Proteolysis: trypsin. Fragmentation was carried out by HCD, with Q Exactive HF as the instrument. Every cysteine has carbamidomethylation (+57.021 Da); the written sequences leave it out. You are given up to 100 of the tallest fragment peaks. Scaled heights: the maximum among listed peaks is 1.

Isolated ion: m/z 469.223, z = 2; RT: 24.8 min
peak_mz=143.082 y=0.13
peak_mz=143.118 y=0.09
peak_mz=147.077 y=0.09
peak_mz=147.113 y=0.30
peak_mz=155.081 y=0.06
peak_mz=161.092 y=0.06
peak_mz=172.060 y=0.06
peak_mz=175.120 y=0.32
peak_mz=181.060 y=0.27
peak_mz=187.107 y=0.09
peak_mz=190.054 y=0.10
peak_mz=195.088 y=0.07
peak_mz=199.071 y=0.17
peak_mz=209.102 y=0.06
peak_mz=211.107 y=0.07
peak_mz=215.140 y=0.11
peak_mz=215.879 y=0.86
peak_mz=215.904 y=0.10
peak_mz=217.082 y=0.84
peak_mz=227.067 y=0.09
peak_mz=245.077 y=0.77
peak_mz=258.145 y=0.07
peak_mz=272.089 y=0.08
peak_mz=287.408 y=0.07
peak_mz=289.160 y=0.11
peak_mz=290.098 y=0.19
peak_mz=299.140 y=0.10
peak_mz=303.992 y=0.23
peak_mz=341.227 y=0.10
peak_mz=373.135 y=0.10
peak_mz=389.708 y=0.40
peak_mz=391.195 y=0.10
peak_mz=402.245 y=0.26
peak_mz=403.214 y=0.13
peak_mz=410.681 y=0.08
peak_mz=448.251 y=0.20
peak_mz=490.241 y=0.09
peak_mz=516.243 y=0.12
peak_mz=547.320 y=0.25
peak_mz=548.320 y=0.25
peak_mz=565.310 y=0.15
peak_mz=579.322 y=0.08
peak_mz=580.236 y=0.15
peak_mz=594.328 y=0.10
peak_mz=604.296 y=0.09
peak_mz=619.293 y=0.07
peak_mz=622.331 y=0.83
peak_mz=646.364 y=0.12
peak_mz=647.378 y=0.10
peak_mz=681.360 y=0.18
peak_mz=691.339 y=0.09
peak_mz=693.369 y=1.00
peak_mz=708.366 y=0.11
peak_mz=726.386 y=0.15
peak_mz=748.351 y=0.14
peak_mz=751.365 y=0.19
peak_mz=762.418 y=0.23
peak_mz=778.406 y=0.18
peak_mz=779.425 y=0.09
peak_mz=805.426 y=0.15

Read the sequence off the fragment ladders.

The neutral mass calculated from the precursor m/z 469.223 and charge 2+ is 936.431 Da.

y-ion series, C-terminus onward, starting at 19.018 (water plus a proton):
y1 175.120: +156.102 = R
y2 289.160: +114.040 = N
y3 402.245: +113.085 = L/I
y4 565.310: +163.065 = Y
y5 622.331: +57.021 = G
y6 693.369: +71.038 = A
From the end of the y ladder to the whole peptide (MH+): 244.07 = a gap (could be D + E, or M(+15.99) + P, in either order)

Series: b; read from: N-terminus; start: a proton (1.007):
b2 245.077: +244.070 = a gap (could be D + E, or M(+15.99) + P, in either order)
b? 373.135: +128.058 = a gap (could be Q, or A + G, in either order)

These steps get as far as (244.070 Da)AGYLNR, leaving the gaps open. L stands for leucine or isoleucine, which have the same mass.

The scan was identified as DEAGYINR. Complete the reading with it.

Gap 244.070 -> DE (244.070)
Its calculated mass is 936.430 Da, and the precursor gives 936.431.

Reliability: almost certain, 99%
Ion assignments: y6 = 693.369 | a2 = 217.082 | y5 = 622.331 | b2 = 245.077 | y1 = 175.120 | y3 = 402.245 | y4 = 565.310 | y2 = 289.160 | internal YIN = 391.195 | b4 = 373.135 | b2-H2O = 227.067